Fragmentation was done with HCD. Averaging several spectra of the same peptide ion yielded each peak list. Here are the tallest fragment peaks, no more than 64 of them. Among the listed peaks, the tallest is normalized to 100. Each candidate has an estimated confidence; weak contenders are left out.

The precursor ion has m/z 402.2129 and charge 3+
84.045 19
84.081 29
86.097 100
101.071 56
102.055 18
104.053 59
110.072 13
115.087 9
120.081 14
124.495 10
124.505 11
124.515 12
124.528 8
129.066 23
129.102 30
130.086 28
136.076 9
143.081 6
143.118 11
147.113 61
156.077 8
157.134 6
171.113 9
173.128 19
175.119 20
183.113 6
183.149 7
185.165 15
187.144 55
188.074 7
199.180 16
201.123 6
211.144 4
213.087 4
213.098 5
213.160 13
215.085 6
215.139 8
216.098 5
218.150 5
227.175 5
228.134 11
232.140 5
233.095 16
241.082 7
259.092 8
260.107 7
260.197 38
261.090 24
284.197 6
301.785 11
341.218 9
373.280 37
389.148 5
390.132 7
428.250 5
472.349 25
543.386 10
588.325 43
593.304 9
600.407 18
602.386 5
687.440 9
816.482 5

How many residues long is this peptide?
A total of 12 residues.

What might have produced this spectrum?
GAMEESGAVLIK (99%)

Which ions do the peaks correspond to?
86.097 (Imm-L/I); 147.113 (y1); 104.053 (Imm-M); 101.071 (a2); 187.144 (y3++); 260.197 (y2); 373.280 (y3); 129.102 (y1-H2O); 84.081 (Imm-K-NH3); 130.086 (y1-NH3); 472.349 (y4); 261.090 (internal ME); 129.066 (b2); 84.045 (Imm-E-H2O); 102.055 (Imm-E); 600.407 (y6); 233.095 (internal ME-CO); 199.180 (internal LI-CO); 185.165 (internal VL-CO); 213.160 (internal VL); 143.118 (internal AV-CO); 228.134 (internal GAV); 543.386 (y5); 687.440 (y7); 341.218 (internal GAVL); 171.113 (internal AV); 259.092 (internal EE); 241.082 (internal EE-H2O); 260.107 (b3); 390.132 (internal MEE); 284.197 (internal AVL); 816.482 (y8); 389.148 (b4); 216.098 (internal SGA); 227.175 (internal LI)

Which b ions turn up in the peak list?
b2, b3 and b4.

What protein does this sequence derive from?
Mannitol-1-phosphate 5-dehydrogenase (mtlD, P09424), residues 250 to 261.

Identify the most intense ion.
The peak at m/z 86.097 is Imm-L/I: the immonium ion of leucine or isoleucine.